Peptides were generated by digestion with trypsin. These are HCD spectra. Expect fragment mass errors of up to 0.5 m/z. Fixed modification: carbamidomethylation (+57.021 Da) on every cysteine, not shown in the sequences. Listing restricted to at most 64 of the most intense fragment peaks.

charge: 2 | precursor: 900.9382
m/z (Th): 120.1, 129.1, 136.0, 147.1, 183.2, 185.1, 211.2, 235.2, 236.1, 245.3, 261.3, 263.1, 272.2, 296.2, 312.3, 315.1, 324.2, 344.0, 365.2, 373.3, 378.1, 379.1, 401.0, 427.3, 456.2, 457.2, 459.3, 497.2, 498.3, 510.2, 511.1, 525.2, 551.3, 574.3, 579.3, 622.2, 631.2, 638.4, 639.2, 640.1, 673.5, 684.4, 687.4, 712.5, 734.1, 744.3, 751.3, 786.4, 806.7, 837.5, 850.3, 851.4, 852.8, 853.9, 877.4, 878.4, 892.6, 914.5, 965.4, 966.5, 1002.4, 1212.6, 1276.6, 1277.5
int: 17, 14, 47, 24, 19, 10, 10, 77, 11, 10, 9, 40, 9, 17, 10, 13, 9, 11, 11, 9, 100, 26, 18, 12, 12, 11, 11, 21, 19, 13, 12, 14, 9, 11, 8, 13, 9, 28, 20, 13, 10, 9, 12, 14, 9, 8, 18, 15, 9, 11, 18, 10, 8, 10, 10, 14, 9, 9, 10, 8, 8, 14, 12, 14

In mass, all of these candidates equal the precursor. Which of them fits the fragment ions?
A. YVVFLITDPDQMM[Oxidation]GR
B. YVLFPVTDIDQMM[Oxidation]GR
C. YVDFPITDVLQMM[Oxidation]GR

Option C. In terms of matched b and y ions, the counts are 7 for A, 5 for B and 11 for C.

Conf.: 90%
Alternatives: YVDFPITDVLQM[Oxidation]MGR 10%
What each peak is for the first candidate:
  120.1 Imm-F
  235.2 a2
  263.1 b2
  378.1 b3
  497.2 a4
  510.2 y4
  525.2 b4
  622.2 b5
  712.5 y12(2+)
  751.3 y6
  850.3 y7
  851.4 y7 13C
  965.4 y8
  1276.6 y11